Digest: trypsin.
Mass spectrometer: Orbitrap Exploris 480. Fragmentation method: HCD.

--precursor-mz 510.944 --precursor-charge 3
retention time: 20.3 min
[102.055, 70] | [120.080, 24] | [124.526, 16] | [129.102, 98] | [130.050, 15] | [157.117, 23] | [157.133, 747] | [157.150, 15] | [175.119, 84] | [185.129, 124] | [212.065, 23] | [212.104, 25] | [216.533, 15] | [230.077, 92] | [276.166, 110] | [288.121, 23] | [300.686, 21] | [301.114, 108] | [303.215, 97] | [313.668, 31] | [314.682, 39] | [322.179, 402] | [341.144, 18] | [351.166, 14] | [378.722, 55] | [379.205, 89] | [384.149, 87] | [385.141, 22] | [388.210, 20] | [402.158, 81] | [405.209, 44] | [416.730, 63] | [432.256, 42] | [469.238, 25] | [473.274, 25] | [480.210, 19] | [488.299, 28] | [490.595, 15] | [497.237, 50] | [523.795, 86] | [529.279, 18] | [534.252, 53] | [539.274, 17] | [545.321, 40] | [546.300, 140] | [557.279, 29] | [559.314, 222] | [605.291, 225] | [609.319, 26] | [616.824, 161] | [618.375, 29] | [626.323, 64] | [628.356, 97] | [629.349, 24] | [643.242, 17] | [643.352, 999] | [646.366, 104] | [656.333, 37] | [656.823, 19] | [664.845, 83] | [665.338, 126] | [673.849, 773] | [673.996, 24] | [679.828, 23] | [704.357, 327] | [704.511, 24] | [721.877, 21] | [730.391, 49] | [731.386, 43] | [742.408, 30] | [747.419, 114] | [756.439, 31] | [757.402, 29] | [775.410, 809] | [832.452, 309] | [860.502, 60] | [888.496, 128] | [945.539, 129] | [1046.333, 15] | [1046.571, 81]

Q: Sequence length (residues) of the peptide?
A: Residues: 14.

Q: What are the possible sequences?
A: AINDATIKVAEETR [high, 99%]

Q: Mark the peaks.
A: imm. E = 102.06, a2 = 157.13, y1 = 175.12, b2 = 185.13, int(ND) = 230.08, y2 = 276.17, int(DAT) = 288.12, int(NDA) = 301.11, y3 = 405.21, y7++ = 416.73, y8++ = 473.27, y9++ = 523.80, y4 = 534.25, y10++ = 559.31, y5 = 605.29, y11++ = 616.82, y12-H2O++ = 664.85, y12-NH3++ = 665.34, y12++ = 673.85, y6 = 704.36, y13-NH3++ = 721.88, y13++ = 730.39, y7 = 832.45, y8 = 945.54
Likely co-fragmented peptide: ARLFGTEIPNEKR [z=3] - y2 = 303.22, y3 = 432.26, b4 = 488.30, b5 = 545.32, y4 = 546.30, y5 = 643.35, b6 = 646.37, y6 = 756.44, b7 = 775.41, b8 = 888.50